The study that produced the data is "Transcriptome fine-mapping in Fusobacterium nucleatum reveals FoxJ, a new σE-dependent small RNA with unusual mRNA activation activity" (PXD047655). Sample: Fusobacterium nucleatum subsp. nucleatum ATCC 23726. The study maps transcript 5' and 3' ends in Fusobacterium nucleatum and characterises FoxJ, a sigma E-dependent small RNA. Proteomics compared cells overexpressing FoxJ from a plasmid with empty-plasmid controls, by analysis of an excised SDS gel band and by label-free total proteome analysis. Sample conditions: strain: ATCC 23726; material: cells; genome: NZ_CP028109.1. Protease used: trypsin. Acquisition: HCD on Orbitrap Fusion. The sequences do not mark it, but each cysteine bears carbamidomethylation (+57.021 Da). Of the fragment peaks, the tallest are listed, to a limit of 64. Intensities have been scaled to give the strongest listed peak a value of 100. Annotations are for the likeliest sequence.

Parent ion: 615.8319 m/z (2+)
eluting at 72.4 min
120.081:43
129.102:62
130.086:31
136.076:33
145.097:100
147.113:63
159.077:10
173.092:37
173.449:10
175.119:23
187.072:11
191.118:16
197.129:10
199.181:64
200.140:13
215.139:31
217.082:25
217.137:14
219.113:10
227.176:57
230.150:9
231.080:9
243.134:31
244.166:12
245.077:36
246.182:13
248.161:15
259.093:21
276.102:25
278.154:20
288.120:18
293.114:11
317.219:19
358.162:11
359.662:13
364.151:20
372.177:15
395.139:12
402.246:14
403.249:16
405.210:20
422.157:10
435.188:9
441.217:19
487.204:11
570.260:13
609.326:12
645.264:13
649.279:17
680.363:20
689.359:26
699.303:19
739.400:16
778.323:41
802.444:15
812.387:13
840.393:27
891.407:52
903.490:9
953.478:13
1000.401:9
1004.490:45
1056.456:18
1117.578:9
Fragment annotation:
| m/z | ion |
|---|---|
| 175.119 | y1 +R |
| 405.210 | y3 +TE |
| 649.279 | y5 +ED |
| 778.323 | y6 +E |
| 891.407 | y7 +I |
| 1004.490 | y8 +I |
| 1117.578 | y9 +L |
| 227.176 | b2 +IL |
| 199.181 | a2 |
| 372.177 | internal IEE |
| 487.204 | internal IEED |
ID: ILIIEEDTER (very high, 99%)
Calculated mass: 1229.6503 Da | Precursor error: -0.9 ppm | Backbone bonds with an ion: 7 of 9 | Order not fixed by the main ion series: E6-D7, T8-E9
Likely co-fragmented peptide: TADEIEEYMK (2+), giving y1 147.113, b2 173.092, y2 278.154, b3 288.120, y3 441.217, y4 570.260, y5 699.303, y6 812.387, y8 1056.456